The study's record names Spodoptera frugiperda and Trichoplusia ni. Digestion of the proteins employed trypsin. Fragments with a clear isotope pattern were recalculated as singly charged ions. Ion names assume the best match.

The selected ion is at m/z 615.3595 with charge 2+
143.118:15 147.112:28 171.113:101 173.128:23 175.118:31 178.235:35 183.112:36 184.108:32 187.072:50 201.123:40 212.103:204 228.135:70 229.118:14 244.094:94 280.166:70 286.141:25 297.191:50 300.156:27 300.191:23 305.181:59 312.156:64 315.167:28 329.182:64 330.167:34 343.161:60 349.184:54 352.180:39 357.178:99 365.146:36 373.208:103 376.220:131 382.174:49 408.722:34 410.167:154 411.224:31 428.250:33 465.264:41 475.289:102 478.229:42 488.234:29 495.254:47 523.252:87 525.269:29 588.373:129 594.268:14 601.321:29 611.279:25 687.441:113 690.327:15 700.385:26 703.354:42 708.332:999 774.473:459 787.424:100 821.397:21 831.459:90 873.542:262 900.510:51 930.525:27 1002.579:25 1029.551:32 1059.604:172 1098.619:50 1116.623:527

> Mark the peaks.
{"y1": 147.112, "y3": 305.181, "y4": 376.220, "y5": 475.289, "y6": 588.373, "y7": 687.441, "y8": 774.473, "y9": 873.542, "y10": 1002.579, "y11": 1059.604, "y12": 1116.623, "b2": 171.113, "b3": 228.135, "b4": 357.178, "y12-H2O": 1098.619, "b6-H2O": 525.269, "a2": 143.118, "a4": 329.182, "internal GE": 187.072, "internal EV-CO": 201.123, "internal EV": 229.118, "internal GGE": 244.094, "internal GEV": 286.141, "internal SVL": 300.191, "internal GGEV": 343.161}

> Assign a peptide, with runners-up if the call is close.
  IGGEVSVLVAGTK - 99%